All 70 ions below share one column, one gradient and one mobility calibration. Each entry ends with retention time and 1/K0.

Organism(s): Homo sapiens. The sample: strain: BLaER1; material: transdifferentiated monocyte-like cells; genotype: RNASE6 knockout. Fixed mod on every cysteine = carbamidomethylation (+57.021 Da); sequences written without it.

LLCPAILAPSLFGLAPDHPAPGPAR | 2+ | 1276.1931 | 87.4 min | 1.425
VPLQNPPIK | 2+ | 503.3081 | 27.4 min | 0.847
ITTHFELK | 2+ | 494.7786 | 25.9 min | 0.845
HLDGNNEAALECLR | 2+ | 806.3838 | 33.7 min | 1.004
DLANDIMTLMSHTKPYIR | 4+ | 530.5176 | 88.3 min | 0.818
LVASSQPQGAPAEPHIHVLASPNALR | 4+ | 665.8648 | 50.3 min | 0.955
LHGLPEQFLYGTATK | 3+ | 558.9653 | 60.6 min | 0.784
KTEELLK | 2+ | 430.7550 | 14.3 min | 0.808
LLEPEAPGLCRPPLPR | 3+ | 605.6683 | 58.5 min | 0.839
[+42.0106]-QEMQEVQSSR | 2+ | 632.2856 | 15.4 min | 0.931
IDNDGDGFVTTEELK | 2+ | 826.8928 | 50.1 min | 1.029
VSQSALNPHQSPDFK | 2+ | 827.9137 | 24.3 min | 1.068
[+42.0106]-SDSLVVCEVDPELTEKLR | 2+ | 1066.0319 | 78.9 min | 1.255
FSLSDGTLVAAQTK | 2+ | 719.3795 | 59.0 min | 0.986
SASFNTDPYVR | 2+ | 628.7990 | 32.8 min | 0.922
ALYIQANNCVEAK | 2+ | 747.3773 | 34.7 min | 1.010
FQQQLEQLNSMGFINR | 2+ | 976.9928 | 72.6 min | 1.160
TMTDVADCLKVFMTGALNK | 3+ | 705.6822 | 75.6 min | 0.865
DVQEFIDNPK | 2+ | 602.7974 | 43.9 min | 0.894
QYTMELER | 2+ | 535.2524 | 29.6 min | 0.899
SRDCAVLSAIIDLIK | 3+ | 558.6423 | 90.2 min | 0.847
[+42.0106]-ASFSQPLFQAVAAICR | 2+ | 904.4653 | 88.2 min | 1.109
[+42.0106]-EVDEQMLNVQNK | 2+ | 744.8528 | 51.3 min | 0.981
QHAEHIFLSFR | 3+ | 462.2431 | 37.9 min | 0.817
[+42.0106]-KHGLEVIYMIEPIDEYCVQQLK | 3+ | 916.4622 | 85.1 min | 0.979
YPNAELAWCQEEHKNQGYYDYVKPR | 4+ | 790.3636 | 54.4 min | 0.980
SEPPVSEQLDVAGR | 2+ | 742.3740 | 39.3 min | 0.969
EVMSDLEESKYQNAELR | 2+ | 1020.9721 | 45.1 min | 1.190
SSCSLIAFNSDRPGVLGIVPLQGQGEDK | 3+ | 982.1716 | 81.0 min | 1.010
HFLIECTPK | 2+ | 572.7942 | 28.1 min | 0.907
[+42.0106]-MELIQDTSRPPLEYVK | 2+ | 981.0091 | 82.7 min | 1.213
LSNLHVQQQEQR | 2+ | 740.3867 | 9.9 min | 0.996
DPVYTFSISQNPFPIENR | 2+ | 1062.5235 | 83.5 min | 1.183
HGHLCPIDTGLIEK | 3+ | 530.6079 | 34.7 min | 0.835
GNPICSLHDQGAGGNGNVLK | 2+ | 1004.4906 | 36.2 min | 1.157
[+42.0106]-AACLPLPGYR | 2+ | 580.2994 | 58.5 min | 0.872
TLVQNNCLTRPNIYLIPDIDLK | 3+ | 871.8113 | 82.3 min | 0.966
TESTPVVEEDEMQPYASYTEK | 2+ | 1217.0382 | 58.1 min | 1.241
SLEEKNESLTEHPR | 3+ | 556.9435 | 9.6 min | 0.830
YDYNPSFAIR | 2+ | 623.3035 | 52.8 min | 0.907
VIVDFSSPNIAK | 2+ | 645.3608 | 57.4 min | 0.947
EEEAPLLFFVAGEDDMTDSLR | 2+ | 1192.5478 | 92.2 min | 1.276
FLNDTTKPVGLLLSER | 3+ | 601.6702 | 68.7 min | 0.822
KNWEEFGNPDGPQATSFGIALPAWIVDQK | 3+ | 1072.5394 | 88.3 min | 1.071
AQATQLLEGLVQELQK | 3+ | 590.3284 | 89.9 min | 0.861
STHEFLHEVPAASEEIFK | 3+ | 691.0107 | 60.0 min | 0.860
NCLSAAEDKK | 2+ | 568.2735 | 6.8 min | 0.900
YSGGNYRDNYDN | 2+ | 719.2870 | 11.9 min | 0.941
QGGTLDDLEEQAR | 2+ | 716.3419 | 39.0 min | 0.970
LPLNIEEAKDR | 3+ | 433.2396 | 33.3 min | 0.770
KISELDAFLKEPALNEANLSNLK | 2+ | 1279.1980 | 77.4 min | 1.343
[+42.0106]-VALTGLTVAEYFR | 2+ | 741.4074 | 89.1 min | 1.096
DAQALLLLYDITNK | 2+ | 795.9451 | 89.5 min | 1.091
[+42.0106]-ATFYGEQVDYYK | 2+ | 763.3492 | 58.7 min | 1.021
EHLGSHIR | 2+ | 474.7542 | 2.8 min | 0.807
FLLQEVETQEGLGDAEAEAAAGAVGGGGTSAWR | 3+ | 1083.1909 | 85.6 min | 1.261
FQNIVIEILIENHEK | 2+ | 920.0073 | 84.9 min | 1.180
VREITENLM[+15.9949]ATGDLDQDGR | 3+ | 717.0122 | 41.7 min | 0.891
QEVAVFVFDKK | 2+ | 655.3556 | 49.8 min | 0.971
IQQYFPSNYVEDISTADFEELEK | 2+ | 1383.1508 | 87.3 min | 1.363
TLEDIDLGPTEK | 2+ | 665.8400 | 48.4 min | 0.950
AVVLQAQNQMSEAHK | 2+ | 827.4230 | 21.1 min | 1.081
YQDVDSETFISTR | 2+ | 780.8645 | 46.2 min | 1.013
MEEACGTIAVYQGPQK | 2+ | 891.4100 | 39.6 min | 1.081
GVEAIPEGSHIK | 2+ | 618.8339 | 19.6 min | 0.948
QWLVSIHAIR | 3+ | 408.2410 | 58.3 min | 0.766
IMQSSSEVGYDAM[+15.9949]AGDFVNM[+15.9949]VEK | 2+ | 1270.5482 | 65.3 min | 1.281
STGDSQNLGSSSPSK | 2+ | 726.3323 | 7.3 min | 0.962
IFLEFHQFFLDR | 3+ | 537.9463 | 83.6 min | 0.797
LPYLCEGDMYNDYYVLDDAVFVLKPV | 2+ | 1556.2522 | 94.7 min | 1.464